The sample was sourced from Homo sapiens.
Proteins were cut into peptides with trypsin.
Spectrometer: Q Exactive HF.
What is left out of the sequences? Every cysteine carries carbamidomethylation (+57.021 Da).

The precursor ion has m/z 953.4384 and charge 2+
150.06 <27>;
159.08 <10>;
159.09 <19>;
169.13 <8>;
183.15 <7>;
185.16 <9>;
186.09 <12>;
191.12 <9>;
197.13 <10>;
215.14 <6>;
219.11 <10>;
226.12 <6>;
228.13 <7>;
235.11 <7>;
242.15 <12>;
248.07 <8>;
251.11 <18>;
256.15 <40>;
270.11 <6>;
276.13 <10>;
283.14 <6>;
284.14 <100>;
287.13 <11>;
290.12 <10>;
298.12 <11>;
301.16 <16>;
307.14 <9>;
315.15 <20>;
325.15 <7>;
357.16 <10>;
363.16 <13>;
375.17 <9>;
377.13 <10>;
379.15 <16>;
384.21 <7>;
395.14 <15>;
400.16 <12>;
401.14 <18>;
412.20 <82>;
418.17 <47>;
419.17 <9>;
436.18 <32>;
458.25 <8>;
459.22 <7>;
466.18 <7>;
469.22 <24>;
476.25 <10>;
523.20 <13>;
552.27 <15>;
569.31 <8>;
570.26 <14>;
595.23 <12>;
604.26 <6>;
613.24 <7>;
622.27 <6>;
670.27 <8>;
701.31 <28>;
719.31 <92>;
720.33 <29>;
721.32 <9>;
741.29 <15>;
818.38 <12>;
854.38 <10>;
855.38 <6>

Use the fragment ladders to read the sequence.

The precursor at m/z 953.4384, charge 2+, has a neutral mass of 1904.862 Da.

y series | from C-terminus | start H2O + H+ (19.018):
y1 150.06: +131.04 = M
y2 251.11: +101.05 = T
y4 436.18: +185.07 = perhaps A + N, or G + Q (order unknown)
y5 622.27: +186.09 = W
y6 719.31: +97.04 = P
y7 818.38: +99.07 = V
MH+ minus the last y ion: 1087.49 = a gap (residues unknown)

Start at 1.007 (a proton) and follow the b series from the N-terminus:
b2 219.11: +218.10 = perhaps A + F (order unknown)
b3 379.15: +160.04 = C(+57.02)
b4 466.18: +87.03 = S
b5 613.24: +147.06 = F
b6 741.29: +128.05 = Q
b7 854.38: +113.09 = L/I

Joining the ladders at b 854.38 and y 818.38: 234.12 = perhaps A + Y, or F + S, or H + P (order unknown)

So far the sequence reads [gap 218.10]CSFQL[gap 234.12]VPW[gap 185.07]TM, with masses in place of the unread parts. Mass does not tell L from I, so L stands for either.

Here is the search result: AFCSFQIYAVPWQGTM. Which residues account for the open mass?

218.10 = AF (calculated 218.106)
234.12 = YA (calculated 234.100)
185.07 = QG (calculated 185.080)
Calculated mass 1904.859 Da; observed 1904.862 Da.

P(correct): 0.99
Annotated peaks: 719.31: y6+, 418.17: y4-H2O+, 436.18: y4+, 701.31: y6-H2O+, 150.06: y1+, 469.22: int. PWQG, 159.09: Imm-W, 251.11: y2+, 379.15: b3+, 741.29: b6+, 395.14: int. FCS, 570.26: int. PWQGT, 523.20: int. CSFQ, 363.16: int. SFQ, 595.23: b5-H2O+, 818.38: y7+, 287.13: int. QGT, 377.13: int. FCS-H2O, 219.11: b2+, 290.12: y3-H2O+, 854.38: b7+, 476.25: int. SFQI, 191.12: a2+, 466.18: b4+, 613.24: b5+, 622.27: y5+, 604.26: y5-H2O+